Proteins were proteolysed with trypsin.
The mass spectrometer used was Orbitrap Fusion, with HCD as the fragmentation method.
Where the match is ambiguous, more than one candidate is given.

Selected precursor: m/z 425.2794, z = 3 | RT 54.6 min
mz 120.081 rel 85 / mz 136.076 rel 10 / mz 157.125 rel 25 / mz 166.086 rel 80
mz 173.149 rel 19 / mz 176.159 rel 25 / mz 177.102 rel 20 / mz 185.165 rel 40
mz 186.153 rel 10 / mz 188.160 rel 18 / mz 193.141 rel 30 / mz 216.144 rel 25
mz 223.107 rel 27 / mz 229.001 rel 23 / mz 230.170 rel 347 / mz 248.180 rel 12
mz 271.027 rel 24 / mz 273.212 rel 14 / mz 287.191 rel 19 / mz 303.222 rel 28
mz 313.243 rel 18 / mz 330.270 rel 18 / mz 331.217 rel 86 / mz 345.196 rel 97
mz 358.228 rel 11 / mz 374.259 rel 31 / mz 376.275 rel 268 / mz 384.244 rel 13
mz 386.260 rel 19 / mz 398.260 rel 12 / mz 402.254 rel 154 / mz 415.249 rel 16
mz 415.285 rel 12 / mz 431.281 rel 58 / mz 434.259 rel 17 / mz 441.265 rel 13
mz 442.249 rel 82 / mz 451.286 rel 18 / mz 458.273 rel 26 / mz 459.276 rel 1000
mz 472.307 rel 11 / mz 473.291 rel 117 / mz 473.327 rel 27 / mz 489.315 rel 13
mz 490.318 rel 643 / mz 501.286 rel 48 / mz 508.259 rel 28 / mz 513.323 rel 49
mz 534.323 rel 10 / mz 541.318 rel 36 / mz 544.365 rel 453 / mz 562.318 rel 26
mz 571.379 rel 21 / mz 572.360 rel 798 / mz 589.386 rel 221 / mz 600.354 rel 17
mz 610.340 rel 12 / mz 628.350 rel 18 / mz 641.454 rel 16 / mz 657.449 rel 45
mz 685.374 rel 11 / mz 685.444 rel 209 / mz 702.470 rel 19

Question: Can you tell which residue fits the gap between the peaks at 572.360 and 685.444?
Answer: A gap of 113.084 fits leucine or isoleucine (L/I), residue mass 113.084.

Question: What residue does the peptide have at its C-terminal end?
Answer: Residue: lysine (K).

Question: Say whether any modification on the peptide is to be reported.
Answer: Yes. Present: a TMT 6/10/11-plex tag on the N-terminus and a TMT 6/10/11-plex tag on K8.

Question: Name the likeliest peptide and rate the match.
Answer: [TMT6plex]-TAGILVNK[TMT6plex] - very strong, 99%

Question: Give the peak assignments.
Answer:
230.17	intact tag
303.22	a1
331.22	b1
374.26	a2
376.28	y1
384.24	b2-H2O
402.25	b2
431.28	a3
441.27	b3-H2O
459.28	b3
472.31	y7++
473.29	y2-NH3
490.32	y2
544.37	a4
571.38	y3-H2O
572.36	b4
589.39	y3
657.45	a5
685.44	b5
702.47	y4

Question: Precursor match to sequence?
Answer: The m/z calculates to 425.2796, so the error is -0.6 ppm.